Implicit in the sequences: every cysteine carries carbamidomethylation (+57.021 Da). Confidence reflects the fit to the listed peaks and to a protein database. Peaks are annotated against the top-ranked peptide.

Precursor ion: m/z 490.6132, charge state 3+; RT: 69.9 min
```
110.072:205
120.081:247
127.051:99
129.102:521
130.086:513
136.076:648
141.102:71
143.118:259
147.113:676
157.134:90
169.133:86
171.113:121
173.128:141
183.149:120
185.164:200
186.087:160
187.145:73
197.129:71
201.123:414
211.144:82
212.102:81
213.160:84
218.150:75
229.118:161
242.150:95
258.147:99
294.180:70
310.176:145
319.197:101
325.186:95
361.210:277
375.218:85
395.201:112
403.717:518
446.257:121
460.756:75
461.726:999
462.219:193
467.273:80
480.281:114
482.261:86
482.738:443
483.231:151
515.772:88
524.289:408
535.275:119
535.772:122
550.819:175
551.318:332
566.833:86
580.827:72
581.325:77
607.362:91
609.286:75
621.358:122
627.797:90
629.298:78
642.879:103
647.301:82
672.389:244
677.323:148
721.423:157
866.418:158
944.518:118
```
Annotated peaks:
y(1) +K	147.113
y(2) +Y	310.176
y(4) +GL	480.281
y(5) +A	551.318
y(7) +GI	721.423
y(11)(2+)	621.358
b(2) +DL	229.118
b(7)(2+)	403.717
b(10)(2+) +IAG	524.289
b(11)(2+) +L	580.827
y(1)-H2O	129.102
y(1)-NH3	130.086
b(7)-NH3(2+)	395.201
b(10)-NH3(2+)	515.772
a(2)	201.123
int GI-CO	143.118
int GI	171.113
int GIA	242.150
H immonium	110.072
Y immonium	136.076
b(11)(2+)+i	581.325
Peptide: DLLRNHGIAGLYK, probability 99%
Monoisotopic mass: 1468.8150 Da | Backbone bonds with an ion: 8 of 12 | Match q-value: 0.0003 | Protein match: Mitochondrial glutamate carrier 1 (Slc25a22, Q9D6M3) | Protein's organism: Mus musculus | Precursor neutral mass: 1468.818 Da

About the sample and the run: Taxonomy: Mus musculus. Recorded for this sample: material: retina; genotype: wild type; health: healthy; time: postnatal day 38; setting: dark rearing to postnatal day 28, then cyclic light rearing for 9 days; sex: male. Digestion: trypsin. Mass spectrometer Q Exactive, fragmentation HCD.